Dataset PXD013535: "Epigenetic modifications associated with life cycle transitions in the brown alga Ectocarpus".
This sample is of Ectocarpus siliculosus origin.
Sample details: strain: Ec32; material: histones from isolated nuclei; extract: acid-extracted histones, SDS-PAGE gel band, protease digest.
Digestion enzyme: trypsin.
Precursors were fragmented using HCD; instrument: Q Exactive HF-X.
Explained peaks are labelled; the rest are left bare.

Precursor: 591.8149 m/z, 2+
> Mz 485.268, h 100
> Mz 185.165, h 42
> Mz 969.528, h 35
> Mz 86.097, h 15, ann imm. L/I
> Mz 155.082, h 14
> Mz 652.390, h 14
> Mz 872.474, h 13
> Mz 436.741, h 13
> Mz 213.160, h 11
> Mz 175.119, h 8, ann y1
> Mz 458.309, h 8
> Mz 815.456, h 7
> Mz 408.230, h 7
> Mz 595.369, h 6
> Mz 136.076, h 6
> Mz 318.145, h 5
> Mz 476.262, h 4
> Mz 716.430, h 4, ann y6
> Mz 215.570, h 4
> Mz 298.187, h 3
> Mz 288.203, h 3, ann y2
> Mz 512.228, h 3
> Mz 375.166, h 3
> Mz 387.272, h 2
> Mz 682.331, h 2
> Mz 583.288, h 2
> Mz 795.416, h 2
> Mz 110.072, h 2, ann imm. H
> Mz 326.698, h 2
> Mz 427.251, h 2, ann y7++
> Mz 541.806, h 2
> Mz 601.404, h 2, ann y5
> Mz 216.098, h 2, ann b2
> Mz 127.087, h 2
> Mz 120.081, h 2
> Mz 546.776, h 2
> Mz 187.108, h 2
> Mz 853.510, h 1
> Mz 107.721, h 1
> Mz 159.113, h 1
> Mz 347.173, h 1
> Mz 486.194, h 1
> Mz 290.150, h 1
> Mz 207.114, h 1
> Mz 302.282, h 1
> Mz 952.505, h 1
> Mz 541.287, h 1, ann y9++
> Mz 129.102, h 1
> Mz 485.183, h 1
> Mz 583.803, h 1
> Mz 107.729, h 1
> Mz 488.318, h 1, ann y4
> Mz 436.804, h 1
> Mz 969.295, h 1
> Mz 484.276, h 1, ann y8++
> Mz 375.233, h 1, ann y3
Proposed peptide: TNNHDLLSLR
ID confidence: good, 90%
PTMs: none | Chemical formula: C49H83N17O17 | Calculated monoisotopic mass: 1181.6153 Da | Explained intensity: 11% | Bond coverage: 9 of 9 | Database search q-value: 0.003 | From protein: L-type lectin-like domain-containing protein (Esi_0025_0050, D7FTE2) | Taxon: Ectocarpus siliculosus | Measured neutral mass: 1181.615 Da | Stretches of unproven order: none